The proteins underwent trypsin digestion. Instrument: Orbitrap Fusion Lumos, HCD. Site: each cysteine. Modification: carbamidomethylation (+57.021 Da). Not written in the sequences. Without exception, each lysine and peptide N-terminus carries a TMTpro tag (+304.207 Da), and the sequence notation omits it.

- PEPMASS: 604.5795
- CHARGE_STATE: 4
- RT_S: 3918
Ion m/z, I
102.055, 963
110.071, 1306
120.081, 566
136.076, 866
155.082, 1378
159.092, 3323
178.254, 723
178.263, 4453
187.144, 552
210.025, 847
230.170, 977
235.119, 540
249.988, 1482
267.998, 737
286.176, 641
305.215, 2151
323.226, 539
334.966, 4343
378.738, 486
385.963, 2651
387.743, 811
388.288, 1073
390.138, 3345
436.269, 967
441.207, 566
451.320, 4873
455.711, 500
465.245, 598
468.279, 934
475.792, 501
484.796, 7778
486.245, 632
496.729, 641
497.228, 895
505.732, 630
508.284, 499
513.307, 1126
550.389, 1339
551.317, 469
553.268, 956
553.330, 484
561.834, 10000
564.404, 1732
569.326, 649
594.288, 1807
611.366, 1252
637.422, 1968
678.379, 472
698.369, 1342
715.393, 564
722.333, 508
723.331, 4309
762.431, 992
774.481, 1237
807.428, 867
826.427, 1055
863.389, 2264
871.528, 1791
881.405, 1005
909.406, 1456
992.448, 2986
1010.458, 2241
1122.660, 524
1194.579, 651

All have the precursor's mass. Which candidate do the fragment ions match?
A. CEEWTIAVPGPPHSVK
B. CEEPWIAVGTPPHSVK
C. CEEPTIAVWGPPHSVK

The answer is CEEWTIAVPGPPHSVK, option A.

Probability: 99%
Matched peaks:
y1 451.320
y2 550.389
y3 637.422
y4 774.481
y4^2 387.743
y5 871.528
y5^2 436.269
y6^2 484.796
y7^2 513.307
y8 1122.660
y8^2 561.834
y9^2 611.366
b1 465.245
b2 594.288
b3 723.331
b4 909.406
b5 1010.458
b7 1194.579
y4-H2O^2 378.738
y6-H2O^2 475.792
b5-H2O 992.448
int PG 155.082
int PH 235.119
int TIA 286.176
int PGPPH 486.245
imm(E) 102.055
imm(H) 110.071
imm(W) 159.092
tag ion 305.215